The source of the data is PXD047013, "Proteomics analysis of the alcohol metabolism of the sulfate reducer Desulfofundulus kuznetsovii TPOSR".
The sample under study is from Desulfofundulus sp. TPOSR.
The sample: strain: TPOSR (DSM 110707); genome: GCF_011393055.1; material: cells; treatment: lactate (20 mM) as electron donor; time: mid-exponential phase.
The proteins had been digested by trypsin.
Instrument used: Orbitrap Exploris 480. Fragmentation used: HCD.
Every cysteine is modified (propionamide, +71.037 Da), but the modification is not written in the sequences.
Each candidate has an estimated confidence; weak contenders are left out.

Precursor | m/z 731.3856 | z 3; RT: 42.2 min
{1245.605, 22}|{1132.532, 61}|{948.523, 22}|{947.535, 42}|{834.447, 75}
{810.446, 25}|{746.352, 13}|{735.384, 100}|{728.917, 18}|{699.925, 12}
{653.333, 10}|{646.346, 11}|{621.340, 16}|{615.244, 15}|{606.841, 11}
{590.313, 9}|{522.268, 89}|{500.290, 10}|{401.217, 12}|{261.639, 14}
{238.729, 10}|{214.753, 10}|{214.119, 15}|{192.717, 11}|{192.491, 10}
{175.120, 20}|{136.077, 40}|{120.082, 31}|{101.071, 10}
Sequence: LGFTVQDAGQDLLVNVPSYR, 90%
PTMs: none
Calculated mass: 2191.1273 Da
Intensity explained: 75%
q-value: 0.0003
Protein: Phenylalanine--tRNA ligase beta subunit (pheT, A0A1M6F6K9)
Position in protein: 441-460
Measured neutral mass: 2191.135 Da
Residues the ladder does not order: L1-D11, P17-Y19
Peak identities:
ion	m/z
y1+	175.12
y4+	522.27
y4++	261.64
y5+	621.34
y6+	735.38
y7+	834.45
y8+	947.54
b11+	1132.53
b12+	1245.61
b4-H2O+	401.22
b5-H2O+	500.29
int(VN)	214.12
imm(Q)	101.07
imm(F)	120.08
imm(Y)	136.08